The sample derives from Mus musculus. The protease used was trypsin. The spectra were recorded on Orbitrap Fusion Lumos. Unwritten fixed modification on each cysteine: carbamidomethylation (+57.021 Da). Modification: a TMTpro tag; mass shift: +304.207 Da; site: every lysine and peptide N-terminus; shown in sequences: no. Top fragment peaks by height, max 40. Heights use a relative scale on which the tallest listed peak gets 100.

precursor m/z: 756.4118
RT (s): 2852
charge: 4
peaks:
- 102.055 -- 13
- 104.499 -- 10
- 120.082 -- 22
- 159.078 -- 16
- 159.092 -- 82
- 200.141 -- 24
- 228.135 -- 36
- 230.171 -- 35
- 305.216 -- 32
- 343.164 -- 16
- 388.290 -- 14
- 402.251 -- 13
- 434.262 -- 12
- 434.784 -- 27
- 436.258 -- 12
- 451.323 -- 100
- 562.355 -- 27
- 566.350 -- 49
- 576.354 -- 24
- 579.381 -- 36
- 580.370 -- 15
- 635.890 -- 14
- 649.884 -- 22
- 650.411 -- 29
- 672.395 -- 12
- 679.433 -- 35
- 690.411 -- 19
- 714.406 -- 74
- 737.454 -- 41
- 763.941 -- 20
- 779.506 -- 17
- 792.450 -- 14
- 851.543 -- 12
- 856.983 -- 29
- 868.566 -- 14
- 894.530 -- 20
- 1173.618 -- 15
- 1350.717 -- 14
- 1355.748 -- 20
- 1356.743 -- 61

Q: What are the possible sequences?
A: MKPWFEVGEENSGWSAQK, fairly confident

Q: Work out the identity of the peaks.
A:
imm. E: 102.055
imm. F: 120.082
int(SA): 159.078
imm. W: 159.092
whole tag: 305.216
b2(2+): 434.784
b1: 436.258
y1: 451.323
y2-NH3: 562.355
b4(2+): 576.354
y2: 579.381
b5(2+): 649.884
y3: 650.411
b6(2+): 714.406
y4: 737.454
b7(2+): 763.941
b8(2+): 792.450
b2-NH3: 851.543
b9(2+): 856.983
b2: 868.566

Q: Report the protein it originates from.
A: General vesicular transport factor p115 (Uso1, Q9Z1Z0), residues 259 to 276.

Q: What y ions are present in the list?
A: y1, y2, y3 and y4.

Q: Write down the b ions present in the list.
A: b1, b2, b4, b5, b6, b7, b8 and b9.

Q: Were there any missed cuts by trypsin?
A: No site was missed.